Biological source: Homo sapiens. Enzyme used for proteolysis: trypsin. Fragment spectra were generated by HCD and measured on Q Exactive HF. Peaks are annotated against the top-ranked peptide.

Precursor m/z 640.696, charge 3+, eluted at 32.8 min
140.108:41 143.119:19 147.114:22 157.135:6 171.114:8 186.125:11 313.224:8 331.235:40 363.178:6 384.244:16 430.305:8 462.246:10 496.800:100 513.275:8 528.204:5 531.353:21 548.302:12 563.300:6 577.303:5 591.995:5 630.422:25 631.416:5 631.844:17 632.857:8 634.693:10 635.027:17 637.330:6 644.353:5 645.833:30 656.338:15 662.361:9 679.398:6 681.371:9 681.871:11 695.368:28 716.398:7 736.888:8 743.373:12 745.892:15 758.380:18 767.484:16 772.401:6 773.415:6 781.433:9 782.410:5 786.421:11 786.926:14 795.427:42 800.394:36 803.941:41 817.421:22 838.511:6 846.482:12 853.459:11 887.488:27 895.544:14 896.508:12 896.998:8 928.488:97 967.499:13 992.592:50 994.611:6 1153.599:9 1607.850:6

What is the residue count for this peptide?
The peptide is 18 residues long.

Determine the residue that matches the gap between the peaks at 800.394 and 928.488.
Observed difference: 128.094. Matching residue: lysine (K). Residue mass: 128.095.

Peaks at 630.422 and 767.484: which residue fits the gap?
Spacing 137.062 -> histidine (H), residue mass 137.059.

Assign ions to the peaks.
{"y1 +K": 147.114, "y2 +K[Propionyl]": 331.235, "y3 +V": 430.305, "y4 +T": 531.353, "y5 +V": 630.422, "y6 +H": 767.484, "y6(2+)": 384.244, "y7 +A": 838.511, "y8 +G": 895.544, "y9 +P": 992.592, "y9(2+)": 496.800, "b2 +AV": 171.114, "b6": 656.338, "b7 +S": 743.373, "b8 +G": 800.394, "b9 +K": 928.488, "b10(2+) +P": 513.275, "b12 +GA": 1153.599, "b12(2+)": 577.303, "b13(2+) +H": 645.833, "b14(2+) +V": 695.368, "b15(2+) +T": 745.892, "b16(2+) +V": 795.427, "b17(2+) +K[Propionyl]": 887.488, "y2-H2O": 313.224, "b15-H2O(2+)": 736.888, "b16-H2O(2+)": 786.421, "a2": 143.119, "a8": 772.401, "parent-H2O(3+)": 634.693, "parent-NH3(3+)": 635.027, "GK internal": 186.125, "PGAH internal": 363.178, "PGAHV internal": 462.246, "PGAHVT internal": 563.300, "b16-H2O(2+) iso1": 786.926}

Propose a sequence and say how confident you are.
AVAREESGKPGAHVTVK[Propionyl]K
Confidence: 90%
Other candidates: none

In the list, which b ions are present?
b2, b6, b7, b8, b9, b10, b12, b13, b14, b15, b16 and b17.

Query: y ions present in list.
y1, y2, y3, y4, y5, y6, y7, y8 and y9.

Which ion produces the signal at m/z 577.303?
The signal at m/z 577.303 corresponds to b12(2+), namely the first 12 residues (AVAREESGKPGA), charge 2+.